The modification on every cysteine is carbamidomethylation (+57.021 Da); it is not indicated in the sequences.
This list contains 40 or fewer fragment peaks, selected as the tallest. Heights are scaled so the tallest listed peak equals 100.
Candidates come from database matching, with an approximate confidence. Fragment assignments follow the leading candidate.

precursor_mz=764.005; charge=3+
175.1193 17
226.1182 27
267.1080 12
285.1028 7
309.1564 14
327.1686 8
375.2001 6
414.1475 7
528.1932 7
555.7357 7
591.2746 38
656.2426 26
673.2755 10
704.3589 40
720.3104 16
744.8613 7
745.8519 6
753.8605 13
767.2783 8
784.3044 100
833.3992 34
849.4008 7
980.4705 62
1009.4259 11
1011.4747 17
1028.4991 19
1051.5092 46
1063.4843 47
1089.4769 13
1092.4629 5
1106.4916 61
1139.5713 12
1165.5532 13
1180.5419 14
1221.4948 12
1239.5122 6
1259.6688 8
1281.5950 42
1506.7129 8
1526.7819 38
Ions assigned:
175.1193 y1
226.1182 int. QP
267.1080 int. HE
285.1028 b2
309.1564 int. PQT-H2O
327.1686 int. PQT
375.2001 y3
414.1475 b3
528.1932 b4
555.7357 b9^2+
591.2746 y5
656.2426 b5
704.3589 y6
720.3104 b12-H2O^2+
744.8613 y13-H2O^2+
753.8605 y13^2+
767.2783 b6-NH3
784.3044 b6
833.3992 y7
980.4705 y8
1009.4259 b8
1051.5092 y9
1063.4843 y18-NH3^2+
1092.4629 b9-H2O
1180.5419 y10
1221.4948 b10-H2O
1239.5122 b10
1281.5950 y11
1506.7129 y13
Likeliest peptide: M(ox)HENQQPQTEAFELSEAER (near certain, 98%)
Modifications: oxidation on M1 | Chemical formula: C94H144N28O37S | Calculated mass: 2288.9968 Da | Share of listed intensity explained: 76% | Backbone bonds with an ion: 14 of 18 | From protein: NADH-quinone oxidoreductase subunit E (nuoE, A0A0E3A9B1) | Protein positions: 1-19 | Organism: Enterobacter cloacae

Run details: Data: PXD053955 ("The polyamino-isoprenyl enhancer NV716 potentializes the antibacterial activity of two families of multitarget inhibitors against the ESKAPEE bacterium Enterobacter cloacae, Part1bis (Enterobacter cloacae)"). Derived from Enterobacter cloacae. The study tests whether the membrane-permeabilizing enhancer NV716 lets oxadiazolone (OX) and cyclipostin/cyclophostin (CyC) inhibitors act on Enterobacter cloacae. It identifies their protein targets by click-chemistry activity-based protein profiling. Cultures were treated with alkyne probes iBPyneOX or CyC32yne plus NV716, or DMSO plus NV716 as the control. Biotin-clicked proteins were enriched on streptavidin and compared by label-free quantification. Conditions of this sample: strain: ATCC 23355; material: cell lysate; extract: streptavidin enrichment of click-labelled proteins. Enzyme used for proteolysis: trypsin. What were the spectra measured on? Q Exactive Plus. Processing: isotope clusters collapsed and converted to charge 1; other peaks left as measured.